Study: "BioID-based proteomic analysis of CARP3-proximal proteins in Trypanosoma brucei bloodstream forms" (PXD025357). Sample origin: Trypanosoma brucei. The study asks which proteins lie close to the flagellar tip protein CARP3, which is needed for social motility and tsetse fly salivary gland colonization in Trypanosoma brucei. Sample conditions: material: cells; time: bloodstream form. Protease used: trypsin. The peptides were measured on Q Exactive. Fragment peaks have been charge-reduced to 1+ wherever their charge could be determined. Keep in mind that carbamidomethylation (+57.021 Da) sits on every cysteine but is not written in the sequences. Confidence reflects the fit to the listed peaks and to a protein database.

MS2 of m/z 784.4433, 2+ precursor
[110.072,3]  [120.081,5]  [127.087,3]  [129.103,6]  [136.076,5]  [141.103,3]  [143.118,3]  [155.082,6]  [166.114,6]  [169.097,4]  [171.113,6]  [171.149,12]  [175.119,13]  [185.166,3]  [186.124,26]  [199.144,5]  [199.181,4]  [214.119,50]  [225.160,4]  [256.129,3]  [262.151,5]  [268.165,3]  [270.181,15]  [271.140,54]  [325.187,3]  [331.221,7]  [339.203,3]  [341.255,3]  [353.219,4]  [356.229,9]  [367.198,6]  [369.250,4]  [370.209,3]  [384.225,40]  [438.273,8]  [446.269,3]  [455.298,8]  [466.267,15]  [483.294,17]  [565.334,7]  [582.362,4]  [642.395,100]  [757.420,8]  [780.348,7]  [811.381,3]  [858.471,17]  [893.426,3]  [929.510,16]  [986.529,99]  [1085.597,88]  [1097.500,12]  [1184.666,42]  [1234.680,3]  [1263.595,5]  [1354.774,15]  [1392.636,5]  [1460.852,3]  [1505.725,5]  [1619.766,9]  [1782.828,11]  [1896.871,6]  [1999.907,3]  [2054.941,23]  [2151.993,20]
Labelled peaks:
175.119  y1 +R
262.151  y2 +S
446.269  y4 +AL
642.395  y6 +PV
757.420  y7 +D
858.471  y8 +T
929.510  y9 +A
986.529  y10 +G
1085.597  y11 +V
1184.666  y12 +V
1354.774  y14 +GL
214.119  b2 +NV
271.140  b3 +G
384.225  b4 +L
483.294  b5 +V
582.362  b6 +V
367.198  b4-17
466.267  b5-17
565.334  b6-17
186.124  a2
356.229  a4
455.298  a5
143.118  internal GL-28
171.113  internal GL
171.149  internal VV-28
199.144  internal VV
268.165  internal PVA
270.181  internal VGL
369.250  internal VGLV
Sequences that fit:
1. NVGLVVGATDPVALSR - confident
Modified residues: none
Formula: C68H118N20O22
Theoretical neutral mass: 1566.8730 Da
Error: -0.6 ppm
Matched intensity: 77%
Backbone bonds with an ion: 12 of 15
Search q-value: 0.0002
From protein: Orotidine 5'-phosphate decarboxylase (Tb05.6E7.750, Q57U85)
Measured neutral mass: 1566.872 Da